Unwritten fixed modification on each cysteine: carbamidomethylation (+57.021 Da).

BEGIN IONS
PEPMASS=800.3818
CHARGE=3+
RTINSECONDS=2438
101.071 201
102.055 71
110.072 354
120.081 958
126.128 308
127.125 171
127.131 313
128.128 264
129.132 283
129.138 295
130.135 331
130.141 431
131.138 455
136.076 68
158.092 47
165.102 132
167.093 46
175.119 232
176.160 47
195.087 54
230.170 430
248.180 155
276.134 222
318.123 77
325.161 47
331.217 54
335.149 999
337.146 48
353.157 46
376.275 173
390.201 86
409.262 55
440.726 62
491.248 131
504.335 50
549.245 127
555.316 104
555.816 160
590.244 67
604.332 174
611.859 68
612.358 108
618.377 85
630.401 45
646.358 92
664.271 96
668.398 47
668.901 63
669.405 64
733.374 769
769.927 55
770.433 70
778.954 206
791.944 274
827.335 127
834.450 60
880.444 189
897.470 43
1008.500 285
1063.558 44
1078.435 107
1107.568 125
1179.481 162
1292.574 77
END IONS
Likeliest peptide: TKCTLEFQVITGGHYDVDCR [0.90]
Molecular formula: C102H159N29O34S2; Error: +7.9 ppm; Protein match: Transmembrane emp24 domain-containing protein 7 (TMED7, Q9Y3B3); Protein positions: 57-76; Stretches of unproven order: T1-V9, G12-H14, V17-D18
Labelled peaks: 101.071 (imm(Q)); 102.055 (imm(E)); 110.072 (imm(H)); 120.081 (imm(F)); 136.076 (imm(Y)); 158.092 (y1-NH3); 175.119 (y1); 318.123 (y2-NH3); 335.149 (y2); 353.157 (internal TGGH); 390.201 (internal LEF); 491.248 (internal TLEF); 549.245 (y4); 590.244 (y10++); 664.271 (y5); 827.335 (y6); 1078.435 (y9); 1179.481 (y10); 1292.574 (y11)

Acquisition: The analysed material came from Homo sapiens. Frag. method: HCD.